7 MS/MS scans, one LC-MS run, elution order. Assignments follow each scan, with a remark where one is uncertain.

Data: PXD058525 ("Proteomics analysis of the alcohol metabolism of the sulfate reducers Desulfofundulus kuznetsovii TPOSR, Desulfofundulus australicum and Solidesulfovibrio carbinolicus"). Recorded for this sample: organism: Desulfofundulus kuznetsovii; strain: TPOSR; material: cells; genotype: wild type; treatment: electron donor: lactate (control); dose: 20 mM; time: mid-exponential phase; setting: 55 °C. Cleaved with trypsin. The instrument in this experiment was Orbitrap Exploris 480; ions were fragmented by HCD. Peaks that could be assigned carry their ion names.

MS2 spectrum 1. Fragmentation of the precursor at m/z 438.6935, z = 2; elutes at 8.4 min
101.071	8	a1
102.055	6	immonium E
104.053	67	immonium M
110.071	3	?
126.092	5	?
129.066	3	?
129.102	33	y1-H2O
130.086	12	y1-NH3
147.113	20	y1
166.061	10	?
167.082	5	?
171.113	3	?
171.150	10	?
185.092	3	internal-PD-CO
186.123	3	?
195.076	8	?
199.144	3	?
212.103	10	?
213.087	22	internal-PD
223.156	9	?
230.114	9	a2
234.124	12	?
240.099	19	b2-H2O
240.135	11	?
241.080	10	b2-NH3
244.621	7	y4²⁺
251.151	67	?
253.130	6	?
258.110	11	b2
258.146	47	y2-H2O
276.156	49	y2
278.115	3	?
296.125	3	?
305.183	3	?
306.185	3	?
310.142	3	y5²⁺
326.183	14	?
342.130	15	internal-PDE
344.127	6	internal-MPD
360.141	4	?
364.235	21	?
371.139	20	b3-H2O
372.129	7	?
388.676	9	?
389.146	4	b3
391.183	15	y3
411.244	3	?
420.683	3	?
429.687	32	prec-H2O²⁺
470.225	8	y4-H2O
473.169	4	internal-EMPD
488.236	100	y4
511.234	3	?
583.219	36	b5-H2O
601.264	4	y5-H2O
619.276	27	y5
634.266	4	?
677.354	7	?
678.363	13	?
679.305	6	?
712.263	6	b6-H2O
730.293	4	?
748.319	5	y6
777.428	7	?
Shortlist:
* QEMPDEK (secure, 99%)

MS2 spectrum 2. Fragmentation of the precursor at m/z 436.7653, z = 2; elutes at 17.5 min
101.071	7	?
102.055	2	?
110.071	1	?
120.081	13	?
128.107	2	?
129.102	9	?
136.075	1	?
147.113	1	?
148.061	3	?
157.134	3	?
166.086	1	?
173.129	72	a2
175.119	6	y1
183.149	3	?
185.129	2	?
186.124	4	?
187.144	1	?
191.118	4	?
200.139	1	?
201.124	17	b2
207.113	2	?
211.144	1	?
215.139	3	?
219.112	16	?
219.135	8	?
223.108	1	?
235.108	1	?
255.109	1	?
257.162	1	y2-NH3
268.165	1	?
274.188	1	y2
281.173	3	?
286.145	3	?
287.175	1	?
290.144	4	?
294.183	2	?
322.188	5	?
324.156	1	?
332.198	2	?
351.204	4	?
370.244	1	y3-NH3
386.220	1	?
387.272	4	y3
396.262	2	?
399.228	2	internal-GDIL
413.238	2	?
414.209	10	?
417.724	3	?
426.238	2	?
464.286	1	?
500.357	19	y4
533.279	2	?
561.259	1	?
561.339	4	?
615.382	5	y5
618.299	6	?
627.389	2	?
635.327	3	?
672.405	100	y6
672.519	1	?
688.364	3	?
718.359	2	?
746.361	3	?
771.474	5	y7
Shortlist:
* TVGDILVR (secure, 99%)

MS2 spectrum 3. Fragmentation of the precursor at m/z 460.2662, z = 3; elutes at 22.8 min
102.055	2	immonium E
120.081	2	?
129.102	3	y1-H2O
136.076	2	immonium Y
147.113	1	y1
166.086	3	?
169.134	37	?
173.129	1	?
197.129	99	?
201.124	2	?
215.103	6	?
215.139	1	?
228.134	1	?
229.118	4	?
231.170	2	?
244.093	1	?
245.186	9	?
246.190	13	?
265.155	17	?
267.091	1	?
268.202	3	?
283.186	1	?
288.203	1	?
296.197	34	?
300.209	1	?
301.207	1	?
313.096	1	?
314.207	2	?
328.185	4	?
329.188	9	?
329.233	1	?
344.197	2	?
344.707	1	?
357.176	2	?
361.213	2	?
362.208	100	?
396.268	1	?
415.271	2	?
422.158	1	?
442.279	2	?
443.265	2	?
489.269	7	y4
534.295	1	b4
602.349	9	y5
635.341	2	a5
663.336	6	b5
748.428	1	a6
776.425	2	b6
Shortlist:
* KIYEEIIDQVK picked at isotope +1 (uncertain, 55%)
* none of these (uncertain, 45%)

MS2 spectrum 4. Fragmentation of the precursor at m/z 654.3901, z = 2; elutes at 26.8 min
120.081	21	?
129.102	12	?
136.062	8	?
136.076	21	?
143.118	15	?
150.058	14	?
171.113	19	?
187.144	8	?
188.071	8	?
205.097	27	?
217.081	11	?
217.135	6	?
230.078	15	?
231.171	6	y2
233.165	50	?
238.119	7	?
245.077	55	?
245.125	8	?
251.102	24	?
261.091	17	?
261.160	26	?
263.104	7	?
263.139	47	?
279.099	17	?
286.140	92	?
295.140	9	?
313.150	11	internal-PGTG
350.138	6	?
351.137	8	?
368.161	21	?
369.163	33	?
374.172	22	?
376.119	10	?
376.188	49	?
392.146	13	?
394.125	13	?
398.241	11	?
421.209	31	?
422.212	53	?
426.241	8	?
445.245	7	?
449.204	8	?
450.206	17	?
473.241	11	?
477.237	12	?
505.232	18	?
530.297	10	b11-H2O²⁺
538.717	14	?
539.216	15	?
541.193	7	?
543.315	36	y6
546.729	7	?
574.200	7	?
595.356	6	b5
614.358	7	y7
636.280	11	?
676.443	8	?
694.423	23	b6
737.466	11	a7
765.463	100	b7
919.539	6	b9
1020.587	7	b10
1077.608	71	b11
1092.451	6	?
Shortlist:
* IRPDLVAPGTGIV (secure, 99%)

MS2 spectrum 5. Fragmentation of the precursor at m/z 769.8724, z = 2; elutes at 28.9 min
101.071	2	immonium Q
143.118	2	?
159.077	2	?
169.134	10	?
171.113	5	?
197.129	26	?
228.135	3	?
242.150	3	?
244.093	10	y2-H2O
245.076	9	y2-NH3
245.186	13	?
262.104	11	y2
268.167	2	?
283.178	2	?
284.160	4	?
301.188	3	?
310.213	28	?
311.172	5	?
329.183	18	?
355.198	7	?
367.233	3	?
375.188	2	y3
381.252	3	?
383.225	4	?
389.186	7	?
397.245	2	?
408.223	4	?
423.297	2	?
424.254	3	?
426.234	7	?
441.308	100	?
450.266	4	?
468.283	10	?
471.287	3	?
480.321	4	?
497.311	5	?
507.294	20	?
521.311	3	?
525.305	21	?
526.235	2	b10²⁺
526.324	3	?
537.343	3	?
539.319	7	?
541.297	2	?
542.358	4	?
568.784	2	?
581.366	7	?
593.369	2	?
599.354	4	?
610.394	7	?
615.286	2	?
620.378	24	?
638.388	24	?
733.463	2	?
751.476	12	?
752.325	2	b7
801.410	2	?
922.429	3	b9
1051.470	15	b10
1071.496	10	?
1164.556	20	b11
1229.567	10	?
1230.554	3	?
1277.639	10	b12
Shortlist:
* LDDVGHDGLELIQD (probable, 85%)
* none of these (outside chance, 15%)

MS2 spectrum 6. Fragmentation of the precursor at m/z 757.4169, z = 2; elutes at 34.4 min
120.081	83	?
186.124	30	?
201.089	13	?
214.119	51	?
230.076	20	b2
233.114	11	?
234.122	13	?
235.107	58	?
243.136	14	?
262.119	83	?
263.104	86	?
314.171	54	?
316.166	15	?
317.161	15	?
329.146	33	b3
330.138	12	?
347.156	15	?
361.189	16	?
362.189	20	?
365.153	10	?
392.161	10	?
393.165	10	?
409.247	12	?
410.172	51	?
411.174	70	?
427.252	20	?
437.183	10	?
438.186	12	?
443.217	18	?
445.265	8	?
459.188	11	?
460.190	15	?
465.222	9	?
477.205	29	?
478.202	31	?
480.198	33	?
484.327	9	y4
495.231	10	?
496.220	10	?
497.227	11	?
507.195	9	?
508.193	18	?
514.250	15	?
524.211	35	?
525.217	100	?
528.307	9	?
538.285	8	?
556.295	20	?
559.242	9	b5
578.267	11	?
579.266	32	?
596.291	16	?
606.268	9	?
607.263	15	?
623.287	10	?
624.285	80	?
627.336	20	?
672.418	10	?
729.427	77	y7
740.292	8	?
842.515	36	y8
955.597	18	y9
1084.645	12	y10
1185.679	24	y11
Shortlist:
* NDVTELIGSTPLVR (probable, 90%)

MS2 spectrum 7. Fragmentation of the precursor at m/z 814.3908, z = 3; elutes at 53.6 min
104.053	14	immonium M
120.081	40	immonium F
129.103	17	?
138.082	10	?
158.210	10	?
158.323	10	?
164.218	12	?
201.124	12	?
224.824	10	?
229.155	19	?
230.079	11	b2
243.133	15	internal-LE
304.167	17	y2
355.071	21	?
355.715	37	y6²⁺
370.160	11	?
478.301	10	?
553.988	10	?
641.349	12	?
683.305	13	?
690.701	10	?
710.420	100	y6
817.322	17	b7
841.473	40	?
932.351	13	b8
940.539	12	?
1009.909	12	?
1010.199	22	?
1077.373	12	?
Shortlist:
* DNTEEDIDYFLEVM[+15.9949]PPIVER picked at isotope +1 (uncertain, 55%)
* none of these (uncertain, 45%)